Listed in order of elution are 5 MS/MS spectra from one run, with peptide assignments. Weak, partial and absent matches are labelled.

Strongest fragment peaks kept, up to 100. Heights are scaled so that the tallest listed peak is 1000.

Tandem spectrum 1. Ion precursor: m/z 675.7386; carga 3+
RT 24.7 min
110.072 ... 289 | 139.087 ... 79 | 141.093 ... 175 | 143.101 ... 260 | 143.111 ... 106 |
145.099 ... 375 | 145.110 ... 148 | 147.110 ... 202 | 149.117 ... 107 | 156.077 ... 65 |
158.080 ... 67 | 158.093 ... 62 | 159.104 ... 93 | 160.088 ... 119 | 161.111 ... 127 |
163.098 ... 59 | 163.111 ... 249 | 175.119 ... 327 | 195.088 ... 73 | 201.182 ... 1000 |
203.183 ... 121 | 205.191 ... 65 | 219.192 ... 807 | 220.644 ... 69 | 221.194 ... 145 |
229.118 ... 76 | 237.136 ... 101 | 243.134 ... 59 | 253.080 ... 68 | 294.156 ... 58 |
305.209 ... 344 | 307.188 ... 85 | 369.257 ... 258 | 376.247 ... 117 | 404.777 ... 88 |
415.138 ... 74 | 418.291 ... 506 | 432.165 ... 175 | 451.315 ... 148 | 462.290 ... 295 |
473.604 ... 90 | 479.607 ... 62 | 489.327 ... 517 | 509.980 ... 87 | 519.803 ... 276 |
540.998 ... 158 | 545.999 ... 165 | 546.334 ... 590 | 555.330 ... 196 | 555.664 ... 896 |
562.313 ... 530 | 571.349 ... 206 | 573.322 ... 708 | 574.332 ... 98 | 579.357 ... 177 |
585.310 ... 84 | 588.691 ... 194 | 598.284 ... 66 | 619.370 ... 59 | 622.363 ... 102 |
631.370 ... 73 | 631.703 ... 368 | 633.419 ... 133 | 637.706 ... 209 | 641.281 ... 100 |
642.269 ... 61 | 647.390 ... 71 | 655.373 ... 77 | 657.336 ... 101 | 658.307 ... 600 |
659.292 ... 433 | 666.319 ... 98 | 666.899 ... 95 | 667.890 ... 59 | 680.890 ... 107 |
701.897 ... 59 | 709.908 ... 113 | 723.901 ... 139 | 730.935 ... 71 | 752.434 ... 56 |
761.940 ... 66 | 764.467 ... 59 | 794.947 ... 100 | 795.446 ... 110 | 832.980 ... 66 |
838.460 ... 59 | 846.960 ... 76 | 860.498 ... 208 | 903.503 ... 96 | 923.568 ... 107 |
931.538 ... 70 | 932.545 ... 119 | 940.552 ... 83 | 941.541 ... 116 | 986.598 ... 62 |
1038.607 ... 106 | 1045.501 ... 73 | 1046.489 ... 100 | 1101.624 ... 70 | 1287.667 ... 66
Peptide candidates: {"[+304.2054]-K[+304.2054]ADDK[+304.2054]GHVEL isolated at M+1": "45%"}
Interpreted peaks:
m/z 110.072: H immonium
m/z 243.134: y2-H2O
m/z 305.209: intact tag
m/z 369.257: b1^2
m/z 404.777: b2^2
m/z 462.290: b3^2
m/z 519.803: b4^2
m/z 764.467: b6^2
m/z 832.980: b7^2
m/z 923.568: b3
m/z 986.598: y6
m/z 1038.607: b4
m/z 1101.624: y7
m/z 1287.667: y9

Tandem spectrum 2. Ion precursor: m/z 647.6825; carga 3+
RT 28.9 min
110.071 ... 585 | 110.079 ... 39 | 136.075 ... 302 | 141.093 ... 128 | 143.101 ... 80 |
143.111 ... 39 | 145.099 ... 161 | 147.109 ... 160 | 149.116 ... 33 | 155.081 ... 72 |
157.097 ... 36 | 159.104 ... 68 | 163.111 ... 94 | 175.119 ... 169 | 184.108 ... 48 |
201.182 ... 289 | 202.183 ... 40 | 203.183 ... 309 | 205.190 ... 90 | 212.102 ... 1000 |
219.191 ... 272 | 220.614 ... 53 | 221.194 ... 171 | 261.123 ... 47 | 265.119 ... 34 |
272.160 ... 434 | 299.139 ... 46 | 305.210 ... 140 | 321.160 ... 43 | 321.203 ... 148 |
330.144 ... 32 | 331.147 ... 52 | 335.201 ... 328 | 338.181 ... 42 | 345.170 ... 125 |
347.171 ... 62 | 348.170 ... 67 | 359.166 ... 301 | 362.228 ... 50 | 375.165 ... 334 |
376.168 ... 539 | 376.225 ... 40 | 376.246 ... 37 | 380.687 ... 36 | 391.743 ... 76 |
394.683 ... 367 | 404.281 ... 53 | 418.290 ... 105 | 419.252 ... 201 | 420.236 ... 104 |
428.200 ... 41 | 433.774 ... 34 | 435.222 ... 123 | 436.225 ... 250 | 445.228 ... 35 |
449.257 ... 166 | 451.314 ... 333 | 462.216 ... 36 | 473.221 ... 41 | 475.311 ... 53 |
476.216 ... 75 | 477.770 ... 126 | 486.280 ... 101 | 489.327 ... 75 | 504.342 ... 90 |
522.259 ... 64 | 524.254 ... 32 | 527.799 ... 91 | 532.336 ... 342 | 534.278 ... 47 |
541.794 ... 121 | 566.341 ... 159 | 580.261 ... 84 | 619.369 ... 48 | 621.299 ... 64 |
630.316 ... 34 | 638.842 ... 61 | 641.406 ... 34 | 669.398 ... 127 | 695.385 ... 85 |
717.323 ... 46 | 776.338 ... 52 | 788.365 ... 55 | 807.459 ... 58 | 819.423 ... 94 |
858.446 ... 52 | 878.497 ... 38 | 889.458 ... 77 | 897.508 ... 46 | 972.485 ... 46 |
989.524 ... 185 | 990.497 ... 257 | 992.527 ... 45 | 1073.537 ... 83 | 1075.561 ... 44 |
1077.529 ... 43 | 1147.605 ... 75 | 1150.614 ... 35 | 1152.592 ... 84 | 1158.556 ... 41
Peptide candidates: {"[+304.2054]-NLHIDGQYEN[+0.9840]K[+304.2054] isolated at M+1": "90%"}
Elemental formula: C71[13C]14H134N22[15N]2O27
Intensity explained: 27%
Interpreted peaks:
m/z 110.071: H immonium
m/z 136.075: Y immonium
m/z 305.210: intact tag
m/z 335.201: b3^2
m/z 391.743: b4^2
m/z 419.252: b1
m/z 449.257: b5^2
m/z 451.314: y1
m/z 477.770: b6^2
m/z 504.342: a2
m/z 522.259: y6^2
m/z 532.336: b2
m/z 541.794: b7^2
m/z 566.341: y2
m/z 641.406: a3
m/z 669.398: b3
m/z 695.385: y3
m/z 858.446: y4
m/z 897.508: b5
m/z 1158.556: y7

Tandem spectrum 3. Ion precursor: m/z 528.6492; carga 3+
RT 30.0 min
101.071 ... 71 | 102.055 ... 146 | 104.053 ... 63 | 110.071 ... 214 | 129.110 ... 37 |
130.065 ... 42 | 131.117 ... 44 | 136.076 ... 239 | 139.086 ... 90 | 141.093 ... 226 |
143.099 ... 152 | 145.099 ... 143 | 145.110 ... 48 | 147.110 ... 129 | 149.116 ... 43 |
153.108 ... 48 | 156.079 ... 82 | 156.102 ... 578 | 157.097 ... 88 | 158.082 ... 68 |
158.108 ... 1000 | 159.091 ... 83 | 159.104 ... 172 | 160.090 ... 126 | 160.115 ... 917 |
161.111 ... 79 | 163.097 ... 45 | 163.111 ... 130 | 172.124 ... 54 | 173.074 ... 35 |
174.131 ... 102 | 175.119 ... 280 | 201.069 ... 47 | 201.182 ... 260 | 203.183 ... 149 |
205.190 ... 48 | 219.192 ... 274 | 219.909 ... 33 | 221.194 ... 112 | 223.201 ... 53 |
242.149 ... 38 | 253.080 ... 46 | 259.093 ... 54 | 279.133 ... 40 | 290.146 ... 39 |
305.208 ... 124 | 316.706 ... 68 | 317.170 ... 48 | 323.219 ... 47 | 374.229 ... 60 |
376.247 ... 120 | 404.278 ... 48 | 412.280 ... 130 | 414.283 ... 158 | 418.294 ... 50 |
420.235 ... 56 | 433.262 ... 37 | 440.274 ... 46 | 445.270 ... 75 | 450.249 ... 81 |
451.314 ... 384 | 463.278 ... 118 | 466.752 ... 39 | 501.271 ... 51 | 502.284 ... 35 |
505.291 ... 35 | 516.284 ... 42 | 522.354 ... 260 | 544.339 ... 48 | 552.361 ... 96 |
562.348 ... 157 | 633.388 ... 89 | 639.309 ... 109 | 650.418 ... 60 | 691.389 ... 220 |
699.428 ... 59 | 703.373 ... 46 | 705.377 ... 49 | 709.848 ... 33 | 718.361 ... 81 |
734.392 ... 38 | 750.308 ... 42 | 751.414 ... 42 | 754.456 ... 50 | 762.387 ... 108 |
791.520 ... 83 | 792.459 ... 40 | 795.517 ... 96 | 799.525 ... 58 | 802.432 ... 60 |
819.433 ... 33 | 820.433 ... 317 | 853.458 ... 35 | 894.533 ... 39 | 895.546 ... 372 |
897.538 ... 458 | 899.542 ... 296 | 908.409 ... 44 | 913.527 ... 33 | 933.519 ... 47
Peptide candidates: {"[+304.2054]-ASVEELQAK[+304.2054] isolated at M+1": "99%"}
Elemental formula: C55[13C]14H119N17[15N]2O22
Intensity explained: 18%
Interpreted peaks:
m/z 101.071: Q immonium
m/z 102.055: E immonium
m/z 376.247: b1
m/z 445.270: b2-H2O
m/z 451.314: y1
m/z 463.278: b2
m/z 502.284: y6-H2O^2
m/z 522.354: y2
m/z 544.339: b3-H2O
m/z 562.348: b3
m/z 633.388: y3-NH3
m/z 650.418: y3
m/z 691.389: b4
m/z 802.432: b5-H2O
m/z 820.433: b5
m/z 933.519: b6

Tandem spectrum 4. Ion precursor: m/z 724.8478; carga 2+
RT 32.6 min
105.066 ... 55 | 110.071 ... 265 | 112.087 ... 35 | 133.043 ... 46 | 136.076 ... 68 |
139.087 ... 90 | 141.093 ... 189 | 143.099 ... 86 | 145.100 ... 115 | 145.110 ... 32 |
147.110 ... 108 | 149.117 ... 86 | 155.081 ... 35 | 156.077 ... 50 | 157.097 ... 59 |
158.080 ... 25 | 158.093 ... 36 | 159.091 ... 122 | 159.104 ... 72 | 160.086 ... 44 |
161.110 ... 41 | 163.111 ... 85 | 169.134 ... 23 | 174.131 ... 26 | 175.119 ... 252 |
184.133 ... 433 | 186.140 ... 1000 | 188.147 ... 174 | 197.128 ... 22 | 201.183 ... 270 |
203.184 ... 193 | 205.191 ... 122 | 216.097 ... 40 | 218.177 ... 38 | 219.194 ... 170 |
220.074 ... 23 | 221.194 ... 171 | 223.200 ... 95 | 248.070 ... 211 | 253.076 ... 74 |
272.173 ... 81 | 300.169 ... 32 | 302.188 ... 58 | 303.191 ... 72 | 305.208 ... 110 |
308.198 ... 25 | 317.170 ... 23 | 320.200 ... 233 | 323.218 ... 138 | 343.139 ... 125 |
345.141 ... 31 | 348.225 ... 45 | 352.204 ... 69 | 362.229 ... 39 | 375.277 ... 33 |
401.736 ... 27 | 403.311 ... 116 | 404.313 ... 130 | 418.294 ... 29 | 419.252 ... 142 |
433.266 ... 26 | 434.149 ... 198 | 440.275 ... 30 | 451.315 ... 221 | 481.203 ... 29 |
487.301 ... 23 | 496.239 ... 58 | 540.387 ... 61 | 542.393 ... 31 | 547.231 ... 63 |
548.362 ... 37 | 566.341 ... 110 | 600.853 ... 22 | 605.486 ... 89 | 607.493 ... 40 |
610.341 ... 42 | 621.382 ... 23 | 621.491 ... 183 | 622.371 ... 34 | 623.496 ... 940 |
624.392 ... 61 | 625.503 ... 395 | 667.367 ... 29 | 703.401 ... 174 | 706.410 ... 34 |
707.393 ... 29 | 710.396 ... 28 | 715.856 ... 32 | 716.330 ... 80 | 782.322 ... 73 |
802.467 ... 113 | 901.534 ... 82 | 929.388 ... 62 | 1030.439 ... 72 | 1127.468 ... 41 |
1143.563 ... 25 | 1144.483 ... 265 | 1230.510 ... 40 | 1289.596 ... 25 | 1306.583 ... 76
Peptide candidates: {"[+304.2054]-NTFGFNC[+57.0215]ER": "45%"}
Interpreted peaks:
m/z 112.087: R-NH3 immonium
m/z 133.043: C(cam) immonium
m/z 158.093: y1-NH3
m/z 175.119: y1
m/z 419.252: b1
m/z 667.367: b3
m/z 716.330: precursor-NH3^2
m/z 782.322: y6
m/z 929.388: y7
m/z 1030.439: y8

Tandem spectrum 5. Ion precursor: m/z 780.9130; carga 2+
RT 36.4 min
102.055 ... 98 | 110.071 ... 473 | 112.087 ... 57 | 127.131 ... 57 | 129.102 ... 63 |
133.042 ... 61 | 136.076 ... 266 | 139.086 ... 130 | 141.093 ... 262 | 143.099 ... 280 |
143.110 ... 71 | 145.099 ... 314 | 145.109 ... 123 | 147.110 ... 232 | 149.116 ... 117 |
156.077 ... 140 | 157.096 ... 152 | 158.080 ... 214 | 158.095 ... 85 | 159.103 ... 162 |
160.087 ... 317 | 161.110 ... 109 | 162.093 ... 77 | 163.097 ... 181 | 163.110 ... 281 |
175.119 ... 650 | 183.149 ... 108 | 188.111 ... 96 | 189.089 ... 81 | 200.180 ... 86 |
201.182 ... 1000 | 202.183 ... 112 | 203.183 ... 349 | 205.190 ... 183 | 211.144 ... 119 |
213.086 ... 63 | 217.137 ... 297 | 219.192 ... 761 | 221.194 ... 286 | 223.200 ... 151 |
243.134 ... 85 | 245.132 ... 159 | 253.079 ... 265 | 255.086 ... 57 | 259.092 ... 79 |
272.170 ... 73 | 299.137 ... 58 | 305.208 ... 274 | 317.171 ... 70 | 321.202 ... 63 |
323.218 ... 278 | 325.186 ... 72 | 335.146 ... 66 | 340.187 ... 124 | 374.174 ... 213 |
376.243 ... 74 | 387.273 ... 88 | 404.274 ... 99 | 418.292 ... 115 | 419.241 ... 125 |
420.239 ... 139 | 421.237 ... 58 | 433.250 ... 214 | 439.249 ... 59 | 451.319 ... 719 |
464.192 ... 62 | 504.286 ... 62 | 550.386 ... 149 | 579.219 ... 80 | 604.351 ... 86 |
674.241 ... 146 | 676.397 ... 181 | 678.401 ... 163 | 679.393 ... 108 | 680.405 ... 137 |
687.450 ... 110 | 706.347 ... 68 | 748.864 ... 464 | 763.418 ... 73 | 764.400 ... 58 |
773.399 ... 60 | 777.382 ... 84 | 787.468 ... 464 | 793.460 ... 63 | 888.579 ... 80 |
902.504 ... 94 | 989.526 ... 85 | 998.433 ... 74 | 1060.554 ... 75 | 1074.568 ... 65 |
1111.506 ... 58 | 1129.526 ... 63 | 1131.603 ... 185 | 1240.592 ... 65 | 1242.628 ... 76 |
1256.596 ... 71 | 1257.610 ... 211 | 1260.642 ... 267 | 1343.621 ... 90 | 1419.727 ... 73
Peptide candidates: {"MLEIEEEHVK[+304.2054]": "75%"}
Interpreted peaks:
m/z 102.055: E immonium
m/z 110.071: H immonium
m/z 217.137: a2
m/z 245.132: b2
m/z 374.174: b3
m/z 451.319: y1
m/z 550.386: y2
m/z 687.450: y3
m/z 1074.568: y6

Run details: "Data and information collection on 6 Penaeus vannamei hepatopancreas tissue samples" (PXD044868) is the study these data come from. The sample under study is from Penaeus vannamei. Conditions of this sample: material: hepatopancreas; treatment: white spot syndrome virus infection; time: 12 h post infection. Digestion of the proteins employed trypsin. Instrument for these spectra: Q Exactive HF.